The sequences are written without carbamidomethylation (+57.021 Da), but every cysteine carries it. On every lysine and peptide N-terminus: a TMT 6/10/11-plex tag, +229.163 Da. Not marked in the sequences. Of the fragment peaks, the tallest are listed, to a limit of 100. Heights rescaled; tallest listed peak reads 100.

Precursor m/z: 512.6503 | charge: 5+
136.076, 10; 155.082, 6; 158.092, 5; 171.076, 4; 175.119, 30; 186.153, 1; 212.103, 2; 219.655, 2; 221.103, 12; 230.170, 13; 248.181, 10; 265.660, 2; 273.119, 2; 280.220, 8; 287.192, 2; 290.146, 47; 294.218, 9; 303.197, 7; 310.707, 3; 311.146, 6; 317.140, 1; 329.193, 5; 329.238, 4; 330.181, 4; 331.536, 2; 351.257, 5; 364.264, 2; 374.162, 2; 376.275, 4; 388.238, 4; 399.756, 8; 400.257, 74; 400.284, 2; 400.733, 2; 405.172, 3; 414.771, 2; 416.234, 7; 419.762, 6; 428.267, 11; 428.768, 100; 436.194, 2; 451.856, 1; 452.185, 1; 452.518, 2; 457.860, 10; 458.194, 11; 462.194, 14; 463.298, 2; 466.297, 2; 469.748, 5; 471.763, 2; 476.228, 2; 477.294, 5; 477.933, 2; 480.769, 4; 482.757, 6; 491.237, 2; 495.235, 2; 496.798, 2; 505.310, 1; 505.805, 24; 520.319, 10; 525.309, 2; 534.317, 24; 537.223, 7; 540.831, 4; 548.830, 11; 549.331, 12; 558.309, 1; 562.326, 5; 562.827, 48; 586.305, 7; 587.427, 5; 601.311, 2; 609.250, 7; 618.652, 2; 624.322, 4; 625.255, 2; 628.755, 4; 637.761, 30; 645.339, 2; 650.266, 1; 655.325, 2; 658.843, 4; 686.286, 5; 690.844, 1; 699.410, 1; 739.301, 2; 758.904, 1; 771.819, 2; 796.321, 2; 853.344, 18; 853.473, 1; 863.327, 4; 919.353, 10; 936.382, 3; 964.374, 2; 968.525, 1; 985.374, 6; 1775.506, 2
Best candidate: KPDGPGGGP[+15.9949]GGSHMGGNYGDDR, 45% or KPDGPGGGPGGSHM[+15.9949]GGNYGDDR, 45%
Localization is not certain.
Organism: Homo sapiens
Fragment ions (top candidate): immonium Y = 136.076; int(GP) = 155.082; y1-NH3 = 158.092; int(GP[+15.9949]) = 171.076; y1 = 175.119; int(GPG) = 212.103; tag ion = 230.170; y2-NH3 = 273.119; y2 = 290.146; b1^2 = 294.218; b3^2 = 400.257; y3 = 405.172; b4-H2O^2 = 419.762; b4^2 = 428.768; y4 = 462.194; b5^2 = 477.294; b6-H2O^2 = 496.798; b6^2 = 505.805; b7-H2O^2 = 525.309; b7^2 = 534.317; b8^2 = 562.827; b1 = 587.427; y5 = 625.255; y6 = 739.301; y7 = 796.321; y8 = 853.344

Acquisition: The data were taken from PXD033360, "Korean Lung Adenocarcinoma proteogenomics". The sample analysed here came from Homo sapiens. Recorded for this sample: material: lung tissue; clinical group: never-smoker lung adenocarcinoma without EGFR or ALK alteration; extract: tryptic peptides, high-pH reversed-phase fraction, global proteome; fraction: 17. Cleaved with trypsin. Note that the data were acquired on Q Exactive with HCD fragmentation.